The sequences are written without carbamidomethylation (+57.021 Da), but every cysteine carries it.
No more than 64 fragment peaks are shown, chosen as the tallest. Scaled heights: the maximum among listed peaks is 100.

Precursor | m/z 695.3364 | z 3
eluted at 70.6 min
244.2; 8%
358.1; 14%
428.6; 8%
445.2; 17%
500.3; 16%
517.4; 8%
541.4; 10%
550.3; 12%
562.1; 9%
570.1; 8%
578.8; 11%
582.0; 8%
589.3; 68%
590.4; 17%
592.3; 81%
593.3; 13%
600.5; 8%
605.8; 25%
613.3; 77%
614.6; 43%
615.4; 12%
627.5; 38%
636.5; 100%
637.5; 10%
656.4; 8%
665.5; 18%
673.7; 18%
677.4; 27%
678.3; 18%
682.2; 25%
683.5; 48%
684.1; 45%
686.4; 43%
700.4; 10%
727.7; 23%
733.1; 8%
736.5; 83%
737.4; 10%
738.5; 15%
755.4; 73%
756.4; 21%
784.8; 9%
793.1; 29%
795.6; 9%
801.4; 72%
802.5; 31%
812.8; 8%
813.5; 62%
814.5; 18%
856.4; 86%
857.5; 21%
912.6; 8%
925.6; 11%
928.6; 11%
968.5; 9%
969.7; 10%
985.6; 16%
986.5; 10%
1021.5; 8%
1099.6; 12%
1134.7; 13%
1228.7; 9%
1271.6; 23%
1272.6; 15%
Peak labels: y2+ 244.2, y3+ 358.1, y4+ 445.2, b5+ 500.3, b11-H2O++ or y9-H2O++ 541.4, y9++ or b11++ 550.3, y10++ 578.8, y5+ 592.3, y5+ isotope 593.3, b12-H2O++ 605.8, b6+ 613.3, y11-H2O++ or y17-H2O+++ 627.5, y11++ 636.5, b13-H2O++ 656.4, b13++ 665.5, b7+ 700.4, y13++ 736.5, y6+ 755.4, y6+ isotope 756.4, y14++ 793.1, b8+ 813.5, b8+ isotope 814.5, y7+ 856.4, y7+ isotope 857.5, b17-NH3++ 912.6, b9+ 928.6, b10-NH3+ or y8-NH3+ 968.5, b18++ 969.7, b10+ or y8+ 985.6, b11+ or y9+ 1099.6, b12+ 1228.7, y11+ 1271.6, y11+ isotope 1272.6
What it could be: {"ADKGQISIN(+0.98)GNETYFSNPK": "highly likely"}
PTMs: deamidation on N9; Molecular formula: C90H138N24O33; Mass error: +0.7 ppm; Matched intensity: 60%; Backbone bonds with an ion: 12 of 18; From protein: Ribose import ATP-binding protein RbsA (rbsA, P36947); Location: 54-72

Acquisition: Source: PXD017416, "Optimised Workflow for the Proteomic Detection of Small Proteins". The sample under study is from Bacillus subtilis subsp. subtilis str. 168. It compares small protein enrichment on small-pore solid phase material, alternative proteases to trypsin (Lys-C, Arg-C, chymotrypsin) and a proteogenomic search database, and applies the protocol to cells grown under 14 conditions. Sample details: strain: 168 trp+; material: cells; extract: trypsin digest; method: LTQ Orbitrap Elite, CID. enzyme=trypsin. Fragmentation mode: CID. MS2 resolution: low (0.5 m/z tolerance).